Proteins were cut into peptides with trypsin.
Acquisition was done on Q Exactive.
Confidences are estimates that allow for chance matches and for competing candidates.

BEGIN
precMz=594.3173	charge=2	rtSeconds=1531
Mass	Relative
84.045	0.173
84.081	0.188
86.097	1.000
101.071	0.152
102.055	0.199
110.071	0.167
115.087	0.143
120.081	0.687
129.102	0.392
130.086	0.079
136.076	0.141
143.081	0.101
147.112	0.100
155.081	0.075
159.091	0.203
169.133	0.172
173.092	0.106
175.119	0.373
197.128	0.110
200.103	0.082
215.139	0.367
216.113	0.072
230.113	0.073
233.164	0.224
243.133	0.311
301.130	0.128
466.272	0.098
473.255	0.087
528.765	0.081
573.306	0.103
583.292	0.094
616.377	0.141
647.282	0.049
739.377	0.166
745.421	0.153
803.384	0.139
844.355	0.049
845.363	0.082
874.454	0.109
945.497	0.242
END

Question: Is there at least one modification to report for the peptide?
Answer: None to report.

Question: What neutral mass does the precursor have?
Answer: 1186.620 Da, calculated as (m/z − 1.00728) × 2.

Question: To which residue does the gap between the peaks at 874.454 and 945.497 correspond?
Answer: That is a gap of 71.043, so it matches alanine (A) (residue mass 71.037).

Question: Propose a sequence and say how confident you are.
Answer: IEAEEAELKR - 99%

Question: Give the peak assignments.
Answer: Imm-E-H2O (84.045), Imm-K-NH3 (84.081), Imm-L/I (86.097), Imm-E (102.055), y(1)+ (175.119), a(2)+ (215.139), b(2)+ (243.133), y(8)++ (473.255), y(9)-H2O++ (528.765), y(5)+ (616.377), y(6)+ (745.421), y(7)+ (874.454), y(8)+ (945.497)

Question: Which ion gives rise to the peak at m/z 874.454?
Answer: m/z 874.454: y(7)+, the last 7 residues (EEAELKR), charge 1+.

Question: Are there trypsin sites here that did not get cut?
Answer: 1, after K9.